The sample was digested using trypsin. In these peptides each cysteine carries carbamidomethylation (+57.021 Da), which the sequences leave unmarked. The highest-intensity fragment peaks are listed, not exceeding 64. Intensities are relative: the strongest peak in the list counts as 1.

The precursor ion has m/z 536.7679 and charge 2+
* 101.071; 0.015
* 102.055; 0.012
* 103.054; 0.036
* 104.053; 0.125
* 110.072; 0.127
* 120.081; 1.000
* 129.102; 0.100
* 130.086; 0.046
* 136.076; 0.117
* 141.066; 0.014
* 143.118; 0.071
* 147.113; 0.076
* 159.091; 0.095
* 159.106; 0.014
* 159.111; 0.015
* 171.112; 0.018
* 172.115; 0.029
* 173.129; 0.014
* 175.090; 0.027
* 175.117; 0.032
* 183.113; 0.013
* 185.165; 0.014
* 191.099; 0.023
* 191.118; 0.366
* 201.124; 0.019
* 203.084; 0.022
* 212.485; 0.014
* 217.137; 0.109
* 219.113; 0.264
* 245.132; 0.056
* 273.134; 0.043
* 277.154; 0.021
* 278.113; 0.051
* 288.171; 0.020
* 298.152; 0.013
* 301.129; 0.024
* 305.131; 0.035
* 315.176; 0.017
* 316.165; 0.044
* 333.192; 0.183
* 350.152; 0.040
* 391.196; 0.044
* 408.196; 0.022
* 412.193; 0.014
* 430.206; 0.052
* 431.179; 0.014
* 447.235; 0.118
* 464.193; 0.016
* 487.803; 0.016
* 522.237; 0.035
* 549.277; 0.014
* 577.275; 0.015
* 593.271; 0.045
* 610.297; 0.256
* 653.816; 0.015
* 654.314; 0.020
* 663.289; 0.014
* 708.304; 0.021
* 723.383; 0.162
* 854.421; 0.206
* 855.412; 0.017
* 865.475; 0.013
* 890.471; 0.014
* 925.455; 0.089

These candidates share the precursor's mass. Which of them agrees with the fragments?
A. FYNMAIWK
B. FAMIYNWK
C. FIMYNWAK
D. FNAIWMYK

Chosen: B (FAMIYNWK).

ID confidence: 0.99
Ions assigned:
M immonium 104.053
F immonium 120.081
y1-H2O 129.102
y1-NH3 130.086
Y immonium 136.076
y1 147.113
W immonium 159.091
int. AM-CO 175.090
a2 191.118
int. AM 203.084
int. MI-CO 217.137
b2 219.113
int. MI 245.132
int. NW-CO 273.134
int. IY 277.154
int. YN 278.113
int. NW 301.129
y2-NH3 316.165
y2 333.192
b3 350.152
int. IYN 391.196
int. MIY 408.196
y3-NH3 430.206
y3 447.235
int. YNW 464.193
int. MIYN 522.237
int. IYNW 577.275
y4-NH3 593.271
y4 610.297
y5 723.383
y6 854.421
y7 925.455